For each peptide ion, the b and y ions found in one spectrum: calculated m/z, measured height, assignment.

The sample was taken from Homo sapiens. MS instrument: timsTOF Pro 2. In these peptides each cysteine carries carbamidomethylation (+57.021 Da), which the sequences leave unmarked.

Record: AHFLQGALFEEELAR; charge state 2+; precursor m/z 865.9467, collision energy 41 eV
m=356.172 h=100 "b3"
m=469.256 h=96 "b4"
m=1262.638 h=75 "y11"
m=838.457 h=74 "b8"
m=597.314 h=66 "b5"
m=488.283 h=50 "y4"
m=359.240 h=45 "y3"
m=1243.611 h=42 "b11"
m=1522.790 h=42 "y13"
m=1114.568 h=36 "b10"
m=1006.520 h=27 "y8"
m=893.436 h=26 "y7"
m=654.336 h=24 "b6"
m=1375.722 h=24 "y12"
m=725.373 h=22 "b7"
m=746.368 h=20 "y6"
m=1134.579 h=20 "y10"
m=1077.557 h=10 "y9"

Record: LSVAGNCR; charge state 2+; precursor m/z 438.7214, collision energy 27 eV
m=506.214 h=100 "y4"
m=577.251 h=82 "y5"
m=763.352 h=51 "y7"
m=449.193 h=35 "y3"
m=676.320 h=22 "y6"

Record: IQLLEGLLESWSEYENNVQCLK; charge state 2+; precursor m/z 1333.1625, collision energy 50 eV
m=647.354 h=100 "y5"
m=1004.483 h=100 "y8"
m=548.286 h=60 "y4"
m=761.397 h=60 "y6"
m=597.361 h=29 "b5"
m=1009.593 h=29 "b9"

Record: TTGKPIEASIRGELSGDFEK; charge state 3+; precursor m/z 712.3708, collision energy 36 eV
m=874.447 h=100 "y16(2+)"
m=825.920 h=38 "y15(2+)"
m=423.224 h=38 "y3"
m=930.479 h=32 "b18(2+)"
m=704.857 h=31 "y13(2+)"
m=769.378 h=30 "y14(2+)"
m=569.280 h=30 "y10(2+)"
m=938.494 h=30 "y17(2+)"
m=598.356 h=29 "b6"
m=727.398 h=23 "b7"
m=727.404 h=23 "b14(2+)"
m=485.272 h=21 "b5"
m=538.251 h=19 "y4"
m=276.155 h=18 "y2"
m=682.304 h=17 "y6"
m=856.944 h=16 "b17(2+)"
m=595.272 h=15 "y5"
m=967.005 h=11 "y18(2+)"
m=625.822 h=11 "y11(2+)"
m=388.219 h=10 "b4"
m=1537.749 h=10 "y14"
m=795.388 h=6 "y7"
m=799.431 h=5 "b16(2+)"
m=669.338 h=4 "y12(2+)"
m=981.452 h=4 "y9"